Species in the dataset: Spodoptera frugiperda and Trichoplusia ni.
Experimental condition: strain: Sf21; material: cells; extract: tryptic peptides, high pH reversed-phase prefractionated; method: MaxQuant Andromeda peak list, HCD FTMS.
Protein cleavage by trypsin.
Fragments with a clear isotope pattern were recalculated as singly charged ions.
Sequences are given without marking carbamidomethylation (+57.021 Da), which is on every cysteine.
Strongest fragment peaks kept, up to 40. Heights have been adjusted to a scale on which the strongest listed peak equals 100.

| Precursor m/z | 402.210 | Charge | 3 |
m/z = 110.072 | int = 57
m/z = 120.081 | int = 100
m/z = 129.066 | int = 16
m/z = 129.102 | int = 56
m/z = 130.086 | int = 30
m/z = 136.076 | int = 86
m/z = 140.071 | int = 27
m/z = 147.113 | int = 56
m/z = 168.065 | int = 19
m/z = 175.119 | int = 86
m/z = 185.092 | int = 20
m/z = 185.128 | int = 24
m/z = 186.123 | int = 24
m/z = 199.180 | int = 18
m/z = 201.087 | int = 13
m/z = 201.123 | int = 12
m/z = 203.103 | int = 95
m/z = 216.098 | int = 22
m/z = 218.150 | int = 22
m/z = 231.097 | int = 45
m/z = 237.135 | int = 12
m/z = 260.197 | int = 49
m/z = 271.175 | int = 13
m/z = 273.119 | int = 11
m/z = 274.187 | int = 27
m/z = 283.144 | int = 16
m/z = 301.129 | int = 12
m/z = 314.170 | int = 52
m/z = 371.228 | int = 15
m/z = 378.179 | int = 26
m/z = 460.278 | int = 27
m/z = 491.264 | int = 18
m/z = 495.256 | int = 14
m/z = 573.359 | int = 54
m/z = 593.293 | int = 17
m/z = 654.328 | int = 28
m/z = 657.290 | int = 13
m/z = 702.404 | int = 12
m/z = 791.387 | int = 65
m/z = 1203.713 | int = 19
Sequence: TNVVHYICAK - near certain, 99%
PTMs: only the fixed ones
Chemical formula: C53H85N15O15S
Order not shown by the fragments: T1-N2
Annotation:
m/z = 110.072 | int = 57 | id = H immonium
m/z = 120.081 | int = 100 | id = ?
m/z = 129.066 | int = 16 | id = ?
m/z = 129.102 | int = 56 | id = y1-H2O
m/z = 130.086 | int = 30 | id = y1-NH3
m/z = 136.076 | int = 86 | id = Y immonium
m/z = 140.071 | int = 27 | id = ?
m/z = 147.113 | int = 56 | id = y1
m/z = 168.065 | int = 19 | id = ?
m/z = 175.119 | int = 86 | id = ?
m/z = 185.092 | int = 20 | id = ?
m/z = 185.128 | int = 24 | id = ?
m/z = 186.123 | int = 24 | id = ?
m/z = 199.180 | int = 18 | id = ?
m/z = 201.087 | int = 13 | id = ?
m/z = 201.123 | int = 12 | id = y2-NH3
m/z = 203.103 | int = 95 | id = ?
m/z = 216.098 | int = 22 | id = b2
m/z = 218.150 | int = 22 | id = y2
m/z = 231.097 | int = 45 | id = ?
m/z = 237.135 | int = 12 | id = ?
m/z = 260.197 | int = 49 | id = ?
m/z = 271.175 | int = 13 | id = ?
m/z = 273.119 | int = 11 | id = ?
m/z = 274.187 | int = 27 | id = ?
m/z = 283.144 | int = 16 | id = ?
m/z = 301.129 | int = 12 | id = ?
m/z = 314.170 | int = 52 | id = ?
m/z = 371.228 | int = 15 | id = ?
m/z = 378.179 | int = 26 | id = y3
m/z = 460.278 | int = 27 | id = ?
m/z = 491.264 | int = 18 | id = y4
m/z = 495.256 | int = 14 | id = ?
m/z = 573.359 | int = 54 | id = ?
m/z = 593.293 | int = 17 | id = ?
m/z = 654.328 | int = 28 | id = y5
m/z = 657.290 | int = 13 | id = ?
m/z = 702.404 | int = 12 | id = ?
m/z = 791.387 | int = 65 | id = y6
m/z = 1203.713 | int = 19 | id = ?